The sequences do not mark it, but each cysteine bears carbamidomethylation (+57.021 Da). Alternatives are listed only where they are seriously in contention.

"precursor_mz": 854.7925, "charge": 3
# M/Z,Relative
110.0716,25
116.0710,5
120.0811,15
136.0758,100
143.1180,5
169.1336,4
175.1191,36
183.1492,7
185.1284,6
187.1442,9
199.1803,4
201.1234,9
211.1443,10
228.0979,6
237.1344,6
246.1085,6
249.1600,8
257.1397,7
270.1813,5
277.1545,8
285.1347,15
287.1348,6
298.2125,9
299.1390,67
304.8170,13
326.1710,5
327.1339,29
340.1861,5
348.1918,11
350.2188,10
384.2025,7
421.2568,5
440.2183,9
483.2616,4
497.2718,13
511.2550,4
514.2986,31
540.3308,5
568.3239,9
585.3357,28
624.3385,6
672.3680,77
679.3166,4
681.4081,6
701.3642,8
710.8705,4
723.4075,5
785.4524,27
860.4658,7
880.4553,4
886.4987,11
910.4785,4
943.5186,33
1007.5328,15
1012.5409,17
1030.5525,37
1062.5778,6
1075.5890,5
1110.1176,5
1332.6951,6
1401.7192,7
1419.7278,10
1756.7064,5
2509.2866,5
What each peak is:
* 175.1191 = y1 +R
* 514.2986 = y4 +PLE
* 585.3357 = y5 +A
* 672.3680 = y6 +S
* 785.4524 = y7 +I
* 886.4987 = y8 +T
* 943.5186 = y9 +G
* 1030.5525 = y10 +S
* 327.1339 = b2 +YY
* 440.2183 = b3 +L
* 511.2550 = b4 +A
* 624.3385 = b5 +L
* 723.4075 = b6 +V
* 860.4658 = b7 +H
* 1007.5328 = b8 +F
* 1332.6951 = b11 +PLD
* 1419.7278 = b12 +S
* 287.1348 = y2-NH3
* 497.2718 = y4-NH3
* 1012.5409 = y10-H2O
* 1401.7192 = b12-H2O
* 701.3642 = b12-H2O^2
* 880.4553 = b16-H2O^2
* 299.1390 = a2
* 483.2616 = a4
* 183.1492 = int. PL-CO
* 185.1284 = int. LA
* 201.1234 = int. SL
* 211.1443 = int. PL
* 228.0979 = int. SGT-H2O
* 237.1344 = int. VH
* 246.1085 = int. SGT
* 249.1600 = int. YL-CO
* 257.1397 = int. HF-CO
* 277.1545 = int. YL
* 285.1347 = int. HF
* 298.2125 = int. LAL
* 326.1710 = int. PLD
* 340.1861 = int. PLE
* 348.1918 = int. YLA
* 350.2188 = int. LVH
* 384.2025 = int. VHF
* 421.2568 = int. ALVH
* 110.0716 = imm. H
* 120.0811 = imm. F
* 136.0758 = imm. Y
Best hit: YYLALVHFPLDSLSGTISAPLER
Match confidence: near certain
Theoretical neutral mass: 2561.3530 Da | Mass error: +1.1 ppm | Cleavages seen: 17 of 22 | Observed mass: 2561.356 Da | Order not shown by the fragments: P9-D11, P20-E22

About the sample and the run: Protease for the digest: trypsin. The spectra were recorded on Q Exactive.